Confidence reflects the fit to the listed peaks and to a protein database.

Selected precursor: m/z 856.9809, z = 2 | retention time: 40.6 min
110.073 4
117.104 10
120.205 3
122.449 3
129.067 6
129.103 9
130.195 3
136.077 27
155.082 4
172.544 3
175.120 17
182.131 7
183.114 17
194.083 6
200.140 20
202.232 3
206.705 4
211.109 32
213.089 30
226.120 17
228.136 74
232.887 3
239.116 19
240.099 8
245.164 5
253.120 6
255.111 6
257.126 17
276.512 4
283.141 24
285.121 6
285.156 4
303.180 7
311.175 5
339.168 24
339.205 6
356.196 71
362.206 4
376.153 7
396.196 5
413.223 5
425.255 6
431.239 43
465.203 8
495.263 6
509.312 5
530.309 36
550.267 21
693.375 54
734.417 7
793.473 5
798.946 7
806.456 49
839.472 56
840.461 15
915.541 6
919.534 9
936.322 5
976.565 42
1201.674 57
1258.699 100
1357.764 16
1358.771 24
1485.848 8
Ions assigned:
136.077	imm. Y
155.082	int. GP
175.120	y1
200.140	a2
211.109	b2-17
226.120	int. PQ
228.136	b2
257.126	int. QQ
283.141	int. GPQ
285.156	int. QVG
303.180	y2
339.168	b3-17
356.196	b3
431.239	y3
495.263	b5-17
509.312	int. PQGLL
530.309	y4
693.375	y5
806.456	y6
976.565	y8
1201.674	y10
1258.699	y11
1357.764	y12
1358.771	y12 isotope
Proposed sequence: VQQVGPQGLLYVQQR, 99%
Mods: none
Calculated mass: 1711.9370 Da
Precursor mass error: +6.0 ppm
Share of listed intensity explained: 69%
Bonds covered: 11 of 14
From protein: Protein N-terminal asparagine amidohydrolase (NTAN1, Q96AB6)
Position in protein: 38-52
Protein's organism: Homo sapiens
Order not fixed by the main ion series: V1-Q2, P6-Q7, G8-L9

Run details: The sample derives from Homo sapiens. Method used for fragmentation: HCD.